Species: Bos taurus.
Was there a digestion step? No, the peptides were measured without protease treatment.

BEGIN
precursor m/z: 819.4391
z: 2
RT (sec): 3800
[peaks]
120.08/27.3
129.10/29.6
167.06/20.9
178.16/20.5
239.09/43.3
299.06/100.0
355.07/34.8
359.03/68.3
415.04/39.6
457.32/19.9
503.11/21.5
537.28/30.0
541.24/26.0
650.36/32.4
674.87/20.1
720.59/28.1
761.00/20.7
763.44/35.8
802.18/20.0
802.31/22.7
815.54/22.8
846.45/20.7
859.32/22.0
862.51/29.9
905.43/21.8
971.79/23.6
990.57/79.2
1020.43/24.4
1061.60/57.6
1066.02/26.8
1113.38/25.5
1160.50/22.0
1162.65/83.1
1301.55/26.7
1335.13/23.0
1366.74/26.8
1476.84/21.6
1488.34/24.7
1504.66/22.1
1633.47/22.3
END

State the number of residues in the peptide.
The peptide has 16 residues.

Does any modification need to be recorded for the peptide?
No, nothing to report.

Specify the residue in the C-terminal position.
The residue is glycine (G).

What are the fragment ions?
imm(F)	120.08
y5	537.28
y6	650.36
y13-H2O++	674.87
y7	763.44
y8	862.51
y9	990.57
y10	1061.60
y11	1162.65
y13	1366.74

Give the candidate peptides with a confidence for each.
1. EAAGFTAQVIILNHPG: 99%

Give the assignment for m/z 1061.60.
What appears at m/z 1061.60 is y10, namely the last 10 residues (AQVIILNHPG), charge 1+.